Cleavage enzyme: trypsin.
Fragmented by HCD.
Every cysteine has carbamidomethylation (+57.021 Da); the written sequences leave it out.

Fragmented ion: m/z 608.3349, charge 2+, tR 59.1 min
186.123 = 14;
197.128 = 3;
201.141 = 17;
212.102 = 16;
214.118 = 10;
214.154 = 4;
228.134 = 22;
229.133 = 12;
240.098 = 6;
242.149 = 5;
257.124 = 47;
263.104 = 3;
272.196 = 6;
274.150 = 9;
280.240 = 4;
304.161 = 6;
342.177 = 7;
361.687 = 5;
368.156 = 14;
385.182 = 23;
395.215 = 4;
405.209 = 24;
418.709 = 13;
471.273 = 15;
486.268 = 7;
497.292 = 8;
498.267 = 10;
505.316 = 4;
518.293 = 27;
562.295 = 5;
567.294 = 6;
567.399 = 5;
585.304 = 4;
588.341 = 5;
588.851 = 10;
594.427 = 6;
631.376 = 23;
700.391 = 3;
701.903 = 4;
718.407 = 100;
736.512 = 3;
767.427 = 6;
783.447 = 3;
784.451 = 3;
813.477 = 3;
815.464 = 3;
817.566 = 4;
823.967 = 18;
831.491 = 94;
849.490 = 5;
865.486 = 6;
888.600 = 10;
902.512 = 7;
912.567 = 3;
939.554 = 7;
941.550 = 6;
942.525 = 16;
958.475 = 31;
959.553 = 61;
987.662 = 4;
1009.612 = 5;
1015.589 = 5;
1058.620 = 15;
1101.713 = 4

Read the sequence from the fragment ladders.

Precursor m/z 608.3349 at 2+ works out to 1214.655 Da neutral mass.

y ions: C-terminus first, starting mass water plus a proton (19.018):
y2 304.161: +285.143 = a gap consistent with E + R, or V + W
y3 405.209: +101.048 = T
y4 518.293: +113.084 = L/I
y5 631.376: +113.083 = L/I
y6 718.407: +87.031 = S
y7 831.491: +113.084 = L/I
y8 959.553: +128.062 = Q
y9 1058.620: +99.067 = V
How far from the last y ion to MH+? 157.04 = N with the terminal +43.01

Start at 1.007 (a proton) and follow the b series from the N-terminus:
b2 257.124: +256.117 = tentatively Q + Q
b3 385.182: +128.058 = Q
b4 498.267: +113.085 = L/I
b5 585.304: +87.037 = S

These steps get as far as [Carbamyl]-NVQLSLLT[285.143], leaving the gaps open. L is written for L/I.

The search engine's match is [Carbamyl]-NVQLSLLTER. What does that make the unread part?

The gap of 285.143 is ER, calculated 285.144.
Peptide mass: 1214.662 Da (calculated).

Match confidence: 0.99
Matched peaks: 718.407 is y_6, 831.491 is y_7, 959.553 is y_8, 257.124 is b_2, 518.293 is y_4, 405.209 is y_3, 631.376 is y_5, 385.182 is b_3, 228.134 is internal VQ, 942.525 is y_8-NH3, 1058.620 is y_9, 471.273 is y_8-H2O++, 368.156 is b_3-NH3, 229.133 is a_2, 498.267 is b_4, 567.294 is b_5-H2O, 304.161 is y_2, 240.098 is b_2-NH3, 242.149 is internal QL, 214.154 is internal QL-CO, 585.304 is b_5, 813.477 is y_7-H2O, 700.391 is y_6-H2O